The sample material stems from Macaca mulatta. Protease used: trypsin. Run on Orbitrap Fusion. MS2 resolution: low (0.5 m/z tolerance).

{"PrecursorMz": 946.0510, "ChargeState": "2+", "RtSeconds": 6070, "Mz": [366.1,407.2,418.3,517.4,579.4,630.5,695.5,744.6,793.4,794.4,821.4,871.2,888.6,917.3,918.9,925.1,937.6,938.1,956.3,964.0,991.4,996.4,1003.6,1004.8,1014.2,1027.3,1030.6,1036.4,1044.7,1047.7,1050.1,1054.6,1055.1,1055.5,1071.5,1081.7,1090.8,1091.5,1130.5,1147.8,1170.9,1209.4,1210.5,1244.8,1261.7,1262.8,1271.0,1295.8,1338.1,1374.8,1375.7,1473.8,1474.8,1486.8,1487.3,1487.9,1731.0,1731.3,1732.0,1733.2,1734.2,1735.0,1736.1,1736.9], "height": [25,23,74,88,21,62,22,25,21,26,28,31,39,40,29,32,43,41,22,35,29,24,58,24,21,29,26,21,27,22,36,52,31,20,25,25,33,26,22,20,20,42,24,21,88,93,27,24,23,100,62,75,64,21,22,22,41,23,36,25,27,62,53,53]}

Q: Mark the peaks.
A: 418.3 [b1] | 517.4 [b2] | 579.4 [y4] | 630.5 [b3] | 744.6 [b4] | 793.4 [y6] | 888.6 [b6] | 1003.6 [y8] | 1004.8 [y8+i] | 1081.7 [b8-17] | 1090.8 [y9] | 1130.5 [y10-17] | 1147.8 [y10] | 1261.7 [y11] | 1295.8 [b10-17] | 1374.8 [y12] | 1375.7 [y12+i] | 1473.8 [y13] | 1474.8 [y13+i]

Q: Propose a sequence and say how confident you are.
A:
* [+304.2071]-LVINGSPITIFQER	confident